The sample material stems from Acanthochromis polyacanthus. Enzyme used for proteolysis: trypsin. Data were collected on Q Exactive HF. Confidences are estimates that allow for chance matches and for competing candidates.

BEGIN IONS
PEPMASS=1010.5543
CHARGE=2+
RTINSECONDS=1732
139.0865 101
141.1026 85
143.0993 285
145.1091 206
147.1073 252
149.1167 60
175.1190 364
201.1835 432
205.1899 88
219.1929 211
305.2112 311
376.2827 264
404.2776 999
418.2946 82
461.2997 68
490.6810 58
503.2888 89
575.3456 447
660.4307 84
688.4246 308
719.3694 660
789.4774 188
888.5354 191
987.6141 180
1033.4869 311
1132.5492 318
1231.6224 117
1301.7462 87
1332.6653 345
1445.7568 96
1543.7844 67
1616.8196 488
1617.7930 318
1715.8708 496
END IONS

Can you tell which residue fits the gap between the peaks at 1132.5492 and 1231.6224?
Peak-to-peak difference 99.0732; matches valine (V), residue mass 99.0684.

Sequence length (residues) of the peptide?
Length: 16 residues.

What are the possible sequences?
(+304.21)-VGNLTVVAQDSENLTR
Match probability: 99%

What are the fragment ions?
404.2776 b1 | 719.3694 y6 | 1616.8196 y15 | 575.3456 b3 | 175.1190 y1 | 1332.6653 y12 | 1132.5492 y10 | 305.2112 tag ion | 1033.4869 y9 | 688.4246 b4 | 376.2827 a1 | 888.5354 b6 | 789.4774 b5 | 987.6141 b7 | 1231.6224 y11 | 1445.7568 y13 | 503.2888 y4 | 1301.7462 b10 | 660.4307 a4 | 461.2997 b2

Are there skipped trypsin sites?
None were missed.